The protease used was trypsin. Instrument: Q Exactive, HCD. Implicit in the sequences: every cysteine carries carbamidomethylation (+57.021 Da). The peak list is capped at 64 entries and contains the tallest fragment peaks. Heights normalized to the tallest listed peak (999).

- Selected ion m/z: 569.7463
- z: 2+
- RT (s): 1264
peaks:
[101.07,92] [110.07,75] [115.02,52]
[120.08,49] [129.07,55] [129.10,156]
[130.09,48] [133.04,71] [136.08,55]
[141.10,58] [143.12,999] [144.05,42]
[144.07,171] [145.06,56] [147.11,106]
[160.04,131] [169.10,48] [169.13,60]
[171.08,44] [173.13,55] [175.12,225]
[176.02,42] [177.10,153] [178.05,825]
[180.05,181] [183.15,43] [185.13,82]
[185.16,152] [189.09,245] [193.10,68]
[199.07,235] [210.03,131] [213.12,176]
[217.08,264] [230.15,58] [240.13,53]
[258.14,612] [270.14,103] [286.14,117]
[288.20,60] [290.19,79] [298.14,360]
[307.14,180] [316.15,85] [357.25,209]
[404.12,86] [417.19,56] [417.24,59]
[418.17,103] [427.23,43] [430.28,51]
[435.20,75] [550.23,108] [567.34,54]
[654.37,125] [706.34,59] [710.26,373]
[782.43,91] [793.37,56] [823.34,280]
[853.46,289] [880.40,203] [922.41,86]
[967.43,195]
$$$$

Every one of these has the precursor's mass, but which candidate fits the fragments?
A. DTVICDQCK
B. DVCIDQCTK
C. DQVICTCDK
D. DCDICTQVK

A, DTVICDQCK. Ion types: b and y; matched: 9 for A, 1 for B, 1 for C and 1 for D.

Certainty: secure
Identified fragments: 147.11 y1 | 307.14 y2 | 435.20 y3 | 550.23 y4 | 710.26 y5 | 823.34 y6 | 922.41 y7 | 217.08 b2 | 316.15 b3 | 129.10 y1-H2O | 130.09 y1-NH3 | 417.19 y3-H2O | 418.17 y3-NH3 | 199.07 b2-H2O | 298.14 b3-H2O | 189.09 a2 | 404.12 internal CDQ | 101.07 Q immonium | 133.04 C(cam) immonium